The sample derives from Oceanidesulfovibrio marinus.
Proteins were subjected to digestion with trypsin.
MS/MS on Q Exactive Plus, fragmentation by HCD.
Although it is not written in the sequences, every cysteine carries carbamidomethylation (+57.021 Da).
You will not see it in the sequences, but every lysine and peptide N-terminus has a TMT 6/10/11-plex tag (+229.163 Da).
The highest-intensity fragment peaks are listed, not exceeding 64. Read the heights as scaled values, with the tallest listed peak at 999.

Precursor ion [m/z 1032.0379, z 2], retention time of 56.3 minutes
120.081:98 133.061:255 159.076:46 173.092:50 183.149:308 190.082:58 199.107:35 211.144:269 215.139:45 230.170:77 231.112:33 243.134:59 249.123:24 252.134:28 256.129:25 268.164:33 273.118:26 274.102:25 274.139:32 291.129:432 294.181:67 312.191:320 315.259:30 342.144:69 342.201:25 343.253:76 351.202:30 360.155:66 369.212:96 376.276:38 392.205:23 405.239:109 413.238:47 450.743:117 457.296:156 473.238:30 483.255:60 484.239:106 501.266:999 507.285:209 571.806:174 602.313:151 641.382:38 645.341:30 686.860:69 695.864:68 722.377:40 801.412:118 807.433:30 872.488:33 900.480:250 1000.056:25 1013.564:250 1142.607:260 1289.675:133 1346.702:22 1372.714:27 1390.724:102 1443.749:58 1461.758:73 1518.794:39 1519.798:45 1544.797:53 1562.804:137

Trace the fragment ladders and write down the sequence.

The precursor has m/z 1032.0379 and charge 2+, which gives a neutral mass of 2062.061 Da.

With water plus a proton (19.018) as the starting point, the y ladder from the C-terminus reads:
y1 133.061: +114.043 = N
y2 190.082: +57.021 = G
y3 291.129: +101.047 = T
y5 501.266: +210.137 = a mass that would fit L/I + P
y6 602.313: +101.047 = T
Last y ion to whole peptide (MH+): 1460.76 = a gap (residues unknown)

b-ion ladder, read starting at the N-terminus, from a single proton (1.007):
b1 343.253: +342.246 = L/I with the terminal +229.16
b2 457.296: +114.043 = N
b4 641.382: +184.086 = a mass that would fit P + S
b5 801.412: +160.030 = C(+57.02)
b6 900.480: +99.068 = V
b7 1013.564: +113.084 = L/I
b8 1142.607: +129.043 = E
b9 1289.675: +147.068 = F
b10 1390.724: +101.049 = T
b11 1461.758: +71.034 = A
b12 1562.804: +101.046 = T

Reading, N- to C-terminus: LN<184.086>CVLEFTAT<210.137>TGN (unresolved stretches are given as masses). Mass does not tell L from I, so L stands for either.

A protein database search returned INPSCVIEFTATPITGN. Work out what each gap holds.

Gap 184.086 -> PS (184.085)
Gap 210.137 -> PI (210.137)
Its calculated mass is 2062.061 Da, and the precursor gives 2062.061.

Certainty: 0.99
Fragment ions:
mz,ion
120.081,Imm-F
133.061,y1
159.076,internal-TG
173.092,internal-TA
183.149,internal-PI-CO
190.082,y2
199.107,internal-TP
211.144,internal-PI
215.139,internal-IT
230.170,whole tag
231.112,internal-FT-H2O
243.134,internal-IE
249.123,internal-FT
256.129,internal-TAT-H2O
273.118,y3-H2O
274.102,y3-NH3
274.139,internal-TAT
291.129,y3
294.181,internal-TPI-H2O
312.191,internal-TPI
315.259,a1
342.201,internal-VIE
343.253,b1
369.212,internal-PITG
413.238,internal-TPIT
457.296,b2
483.255,y5-H2O
484.239,y5-NH3
501.266,y5
602.313,y6
641.382,b4
801.412,b5
872.488,a6
900.480,b6
1013.564,b7
1142.607,b8
1289.675,b9
1372.714,b10-H2O
1390.724,b10
1443.749,b11-H2O
1461.758,b11
1544.797,b12-H2O
1562.804,b12